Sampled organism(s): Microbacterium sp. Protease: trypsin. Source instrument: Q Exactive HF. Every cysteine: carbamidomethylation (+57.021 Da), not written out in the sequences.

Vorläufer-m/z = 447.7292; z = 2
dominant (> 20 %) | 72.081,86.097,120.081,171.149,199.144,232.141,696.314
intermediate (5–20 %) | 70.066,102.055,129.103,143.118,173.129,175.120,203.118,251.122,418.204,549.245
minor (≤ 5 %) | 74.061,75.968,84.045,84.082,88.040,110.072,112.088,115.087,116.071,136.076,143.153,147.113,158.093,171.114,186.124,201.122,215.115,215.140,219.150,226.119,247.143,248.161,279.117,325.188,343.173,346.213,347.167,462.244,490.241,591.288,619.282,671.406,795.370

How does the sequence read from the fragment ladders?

Precursor at m/z 447.7292 and 2+, hence neutral mass 893.444 Da.

For the y series, read from the C-terminus and start from water plus a proton (19.018):
y1 175.120: +156.102 = R
y2 232.141: +57.021 = G
y3 347.167: +115.026 = D
y4 418.204: +71.037 = A
y5 549.245: +131.041 = M
y6 696.314: +147.069 = F
Last y ion to MH+: 198.14 = a mass that would fit V + V

The b ions, taken from the N-terminus, build up from a proton (1.007):
b2 199.144: +198.137 = a mass that would fit V + V
b3 346.213: +147.069 = F

What the steps support is (198.137 Da)FMADGR; they leave the rest open.

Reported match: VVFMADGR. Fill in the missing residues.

The gap of 198.137 is VV, calculated 198.137.
The peptide's calculated mass is 893.443 Da.

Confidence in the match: confident
What each peak is: 72.08 imm V, 88.04 imm D, 112.09 imm R-NH3, 120.08 imm F, 158.09 y1-NH3, 171.15 a2, 175.12 y1, 199.14 b2, 215.12 y2-NH3, 219.15 internal VF-CO, 232.14 y2, 247.14 internal VF, 251.12 internal FM-CO, 279.12 internal FM, 346.21 b3, 347.17 y3, 418.20 y4, 549.25 y5, 696.31 y6